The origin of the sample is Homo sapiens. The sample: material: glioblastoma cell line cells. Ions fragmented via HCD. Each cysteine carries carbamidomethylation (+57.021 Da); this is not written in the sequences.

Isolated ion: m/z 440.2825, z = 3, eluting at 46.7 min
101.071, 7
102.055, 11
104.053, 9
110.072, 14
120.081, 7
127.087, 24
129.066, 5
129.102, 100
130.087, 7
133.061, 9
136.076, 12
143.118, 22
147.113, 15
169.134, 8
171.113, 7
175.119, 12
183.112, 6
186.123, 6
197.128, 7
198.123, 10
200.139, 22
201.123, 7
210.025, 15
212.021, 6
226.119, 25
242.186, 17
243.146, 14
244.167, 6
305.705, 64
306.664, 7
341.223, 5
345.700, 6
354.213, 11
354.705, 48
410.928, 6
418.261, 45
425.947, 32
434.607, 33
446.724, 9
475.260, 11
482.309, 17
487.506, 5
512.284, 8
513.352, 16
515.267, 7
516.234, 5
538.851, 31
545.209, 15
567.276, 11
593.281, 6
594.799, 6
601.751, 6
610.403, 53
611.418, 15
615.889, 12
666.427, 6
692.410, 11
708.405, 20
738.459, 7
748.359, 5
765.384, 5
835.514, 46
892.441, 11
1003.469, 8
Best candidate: (+43.01)-AKLKPGAPLRPK
ID confidence: 99%
Mods: carbamylation on the N-terminus
Chemical formula: C60H107N19O14
Error: +0.9 ppm
Taxon: Homo sapiens
Order not fixed by the main ion series: A1-K2, L9-R10
Fragment matches: y1-H2O 129.102, y1-NH3 130.087, y1 147.113, b2-NH3 226.119, b2 243.146, y2 244.167, y5²⁺ 305.705, y6²⁺ 341.223, KPGA internal 354.213, y8²⁺ 418.261, p-NH3³⁺ 434.607, y9²⁺ 482.309, y4 513.352, y10²⁺ 538.851, y5 610.403, b7-NH3 692.410, y7 738.459, y8 835.514